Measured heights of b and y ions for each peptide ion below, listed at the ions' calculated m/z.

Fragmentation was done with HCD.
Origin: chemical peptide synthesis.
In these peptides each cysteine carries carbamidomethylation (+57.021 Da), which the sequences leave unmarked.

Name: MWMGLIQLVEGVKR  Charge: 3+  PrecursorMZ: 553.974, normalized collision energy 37
175.12 37 (y1) | 230.16 2 (y4(2+)) | 294.68 3 (y5(2+)) | 303.21 10 (y2)
318.13 61 (b2) | 344.21 5 (y6(2+)) | 400.75 4 (y7(2+)) | 402.28 4 (y3)
449.17 3 (b3) | 459.30 65 (y4) | 464.78 8 (y8(2+)) | 506.19 6 (b4)
521.32 13 (y9(2+)) | 577.87 3 (y10(2+)) | 588.35 89 (y5) | 606.38 12 (y11(2+))
619.27 11 (b5) | 671.90 10 (y12(2+)) | 687.41 98 (y6) | 732.36 4 (b6)
800.50 100 (y7) | 860.42 3 (b7) | 928.56 97 (y8) | 1041.64 33 (y9)
1154.73 3 (y10) | 1211.75 17 (y11) | 1342.79 3 (y12)

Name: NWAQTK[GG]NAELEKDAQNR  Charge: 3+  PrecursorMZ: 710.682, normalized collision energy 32
175.12 8 (y1) | 289.16 6 (y2) | 301.13 52 (b2) | 366.19 6 (y6(2+))
372.17 29 (b3) | 417.22 6 (y3) | 422.21 2 (b6(2+)) | 430.71 3 (y7(2+))
487.26 10 (y8(2+)) | 488.26 45 (y4) | 500.23 2 (b4) | 551.78 3 (y9(2+))
587.30 8 (y10(2+)) | 601.27 2 (b5) | 603.28 43 (y5) | 635.81 2 (b10(2+))
644.32 18 (y11(2+)) | 731.38 31 (y6) | 765.39 29 (y12(2+)) | 815.91 63 (y13(2+))
821.89 2 (b13(2+)) | 843.41 7 (b6) | 857.41 3 (b14(2+)) | 860.42 36 (y7)
879.94 26 (y14(2+)) | 915.46 100 (y15(2+)) | 957.45 2 (b7) | 973.51 35 (y8)
1008.50 3 (y16(2+)) | 1028.49 2 (b8) | 1102.55 20 (y9) | 1157.53 2 (b9)
1173.59 20 (y10) | 1287.63 24 (y11) | 1529.77 4 (y12) | 1630.81 3 (y13)

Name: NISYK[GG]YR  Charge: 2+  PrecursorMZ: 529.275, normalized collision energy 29
175.12 4 (y1) | 228.13 17 (b2) | 315.17 3 (b3) | 338.18 4 (y2)
372.20 2 (y4(2+)) | 415.71 3 (y5(2+)) | 472.25 3 (y6(2+)) | 580.32 9 (y3)
743.38 16 (y4) | 830.42 100 (y5) | 943.50 2 (y6)

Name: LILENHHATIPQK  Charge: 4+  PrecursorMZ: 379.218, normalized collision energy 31
147.11 19 (y1) | 186.62 17 (y3(2+)) | 227.18 30 (b2) | 275.17 13 (y2)
340.26 1 (b3) | 372.22 100 (y3) | 397.73 3 (y7(2+)) | 429.24 3 (b7(2+))
464.75 3 (b8(2+)) | 466.26 8 (y8(2+)) | 485.31 5 (y4) | 515.28 5 (b9(2+))
523.28 4 (y9(2+)) | 586.36 3 (y5) | 587.80 6 (y10(2+)) | 644.34 6 (y11(2+))
657.39 7 (y6) | 720.40 2 (b6) | 794.45 7 (y7) | 857.46 1 (b7)
1029.55 1 (b9)